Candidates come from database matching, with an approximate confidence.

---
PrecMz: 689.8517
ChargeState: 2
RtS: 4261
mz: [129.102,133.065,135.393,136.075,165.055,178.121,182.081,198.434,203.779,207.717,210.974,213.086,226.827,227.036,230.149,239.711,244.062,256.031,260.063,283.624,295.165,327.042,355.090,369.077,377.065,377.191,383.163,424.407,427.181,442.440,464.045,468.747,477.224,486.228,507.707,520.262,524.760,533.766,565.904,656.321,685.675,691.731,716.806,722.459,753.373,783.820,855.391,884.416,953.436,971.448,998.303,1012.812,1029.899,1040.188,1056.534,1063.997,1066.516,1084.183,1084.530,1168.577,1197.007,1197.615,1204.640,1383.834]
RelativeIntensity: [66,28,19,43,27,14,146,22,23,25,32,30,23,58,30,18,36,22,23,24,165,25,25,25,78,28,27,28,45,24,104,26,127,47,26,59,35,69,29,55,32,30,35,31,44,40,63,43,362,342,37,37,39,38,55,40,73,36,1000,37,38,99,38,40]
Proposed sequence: KTPVDDPMSLLY
Assignment confidence: 0.99
Formula: C62H99N13O20S; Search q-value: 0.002; Precursor neutral mass: 1377.689 Da
Interpreted peaks:
182.08,y1
295.17,y2
230.15,b2
656.32,b6
753.37,b7
377.19,b7++
884.42,b8
971.45,b9
486.23,b9++
1084.53,b10
1197.62,b11
477.22,b9-H2O++
1066.52,b10-H2O
533.77,b10-H2O++
1056.53,a10
213.09,int. DP
427.18,int. PVDD
136.08,imm. Y

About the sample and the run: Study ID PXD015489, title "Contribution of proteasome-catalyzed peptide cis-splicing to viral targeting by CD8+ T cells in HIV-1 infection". The biological source of the sample is Homo sapiens. The study asks whether proteasome-catalyzed peptide cis-splicing generates HLA class I-bound HIV-1 epitopes on infected cells. HLA-I peptides were immunoprecipitated from HIV-1-infected and uninfected human cell lines (C8166 T cells and CD4.221 single HLA allele transfectants) and sequenced de novo by LC-MS/MS to find spliced viral peptides. Conditions of this sample: strain: C8166; material: T cell line cells; treatment: HIV-1 IIIB infection; extract: HLA class I-bound peptides (W6/32 immunoprecipitation). The experiment did not involve protease digestion of the sample. The spectra were recorded on Orbitrap Fusion Lumos.